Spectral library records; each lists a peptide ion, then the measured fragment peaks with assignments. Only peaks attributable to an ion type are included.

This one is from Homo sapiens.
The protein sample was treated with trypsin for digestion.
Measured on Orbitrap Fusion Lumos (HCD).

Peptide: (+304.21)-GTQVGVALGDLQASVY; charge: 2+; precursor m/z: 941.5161
157.134 42 internal-AL-CO
159.113 84 internal-SV-CO
172.108 33 internal-QA-CO
182.081 36 y1
185.128 51 internal-AL
187.108 42 internal-SV
200.103 57 internal-QA
228.134 37 internal-QV
242.150 155 internal-LQ
281.150 54 y2
286.140 187 internal-LGD
357.177 284 internal-DLQ
362.237 41 b1
399.224 50 internal-LGDL
414.198 49 internal-GDLQ
463.284 73 b2
563.349 40 a3
591.342 345 b3
662.416 77 a4
690.410 491 b4
747.432 771 b5
818.505 153 a6
846.500 999 b6
917.537 921 b7
965.490 165 y9
1030.622 395 b8
1087.642 116 b9
1202.669 580 b10
1287.756 35 a11
1315.753 239 b11
1443.812 45 b12
ID confidence: 99%

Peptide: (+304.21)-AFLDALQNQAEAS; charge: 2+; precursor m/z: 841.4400
173.092 39 internal-AE-CO
177.087 34 y2
183.076 45 internal-AE-H2O
200.103 34 internal-QA
201.087 68 internal-AE
242.150 72 internal-LQ
243.109 250 internal-QN
272.124 33 internal-AEA
314.146 80 internal-NQA
329.146 36 internal-QAE
371.167 64 internal-QNQ
376.187 25 internal-FLD
376.251 153 b1
442.204 28 internal-QNQA
443.188 52 internal-NQAE
495.324 23 a2
523.320 217 b2
608.409 25 a3
636.404 174 b3
751.431 574 b4
794.474 46 a5
822.468 999 b5
907.556 87 a6
917.542 36 b6-H2O
935.552 718 b6
1035.614 37 a7
1063.610 383 b7
1177.652 125 b8
1305.710 30 b9
ID confidence: 99%

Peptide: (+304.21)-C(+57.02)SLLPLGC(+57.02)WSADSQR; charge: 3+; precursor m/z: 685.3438
159.092 141 imm. W
175.119 79 y1
183.149 303 internal-LP-CO
211.144 109 internal-LP
218.059 28 internal-GC(+57.02)
268.166 128 internal-PLG
303.178 26 y2
390.210 307 y3
428.196 55 internal-PLGC(+57.02)
465.246 113 b1
488.210 20 y4-NH3
505.237 86 y4
524.283 30 a2
534.267 118 b2-H2O
552.278 460 b2
576.274 143 y5
637.367 207 a3
638.791 136 y11++
647.351 101 b3-H2O
663.306 454 y6
665.362 970 b3
750.451 108 a4
778.446 999 b4
832.360 20 y7-NH3
849.385 345 y7
988.582 48 b6
1009.415 206 y8
1045.604 36 b7
1048.426 26 y9-H2O
1049.412 29 y9-NH3
1066.436 790 y9
1179.520 226 y10
1205.633 31 b8
1258.562 43 y11-H2O
1276.573 673 y11
ID confidence: 99%

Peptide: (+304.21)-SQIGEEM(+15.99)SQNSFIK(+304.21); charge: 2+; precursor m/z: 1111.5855
305.214 93 cleaved tag
392.247 147 b1
451.320 474 y1
520.306 212 b2
564.404 173 y2
605.395 116 a3
633.389 291 b3
711.472 144 y3
798.505 116 y4
819.453 132 b5
912.547 118 y5
920.501 73 a6
948.496 147 b6
1023.581 48 y6-NH3
1031.537 52 b7-CH4SO
1040.606 64 y6
1079.585 999 precursor-CH4SO++
1127.635 124 y7
1210.675 75 y8-CH4SO
1339.719 69 y9-CH4SO
1360.660 64 b10-CH4SO
1447.697 44 b11-CH4SO
1525.781 155 y11-CH4SO
1589.779 67 y11
1594.761 65 b12-CH4SO
1638.863 57 y12-CH4SO
1707.848 65 b13-CH4SO
1771.853 68 b13
ID confidence: 99%

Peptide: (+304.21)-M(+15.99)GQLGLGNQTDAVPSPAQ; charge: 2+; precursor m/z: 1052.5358
147.076 218 y1
218.113 184 y2
315.166 999 y3
353.182 151 internal-PSPA
402.198 129 y4
499.251 510 y5
637.330 62 b3
686.418 74 b4-CH4SO
743.439 65 b5-CH4SO
750.412 134 b4
807.433 108 b5
920.520 213 b6
977.540 75 b7
1371.713 119 b11-CH4SO
1442.756 88 b12-CH4SO
1541.826 96 b13-CH4SO
1542.823 157 b13-CH4SO iso1
ID confidence: 99%

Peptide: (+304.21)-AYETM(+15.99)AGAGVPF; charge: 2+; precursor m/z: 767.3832
136.076 18 imm. Y
219.080 23 internal-M(+15.99)A
231.080 19 internal-TM(+15.99)-H2O
249.091 19 internal-TM(+15.99)
257.124 32 internal-AGAG
263.139 999 y2
305.214 49 cleaved tag
348.257 19 a1
376.252 98 b1
511.320 28 a2
539.315 101 b2
640.362 22 a3
668.358 243 b3
751.394 133 b4-H2O
769.405 237 b4
852.441 53 b5-CH4SO
898.429 46 b5-H2O
916.440 134 b5
923.479 52 b6-CH4SO
980.500 59 b7-CH4SO
987.476 74 b6
1044.498 75 b7
1051.536 63 b8-CH4SO
1087.539 21 a8
1108.558 231 b9-CH4SO
1115.536 95 b8
1172.556 263 b9
1207.626 74 b10-CH4SO
1243.631 58 a10
1271.625 72 b10
ID confidence: 99%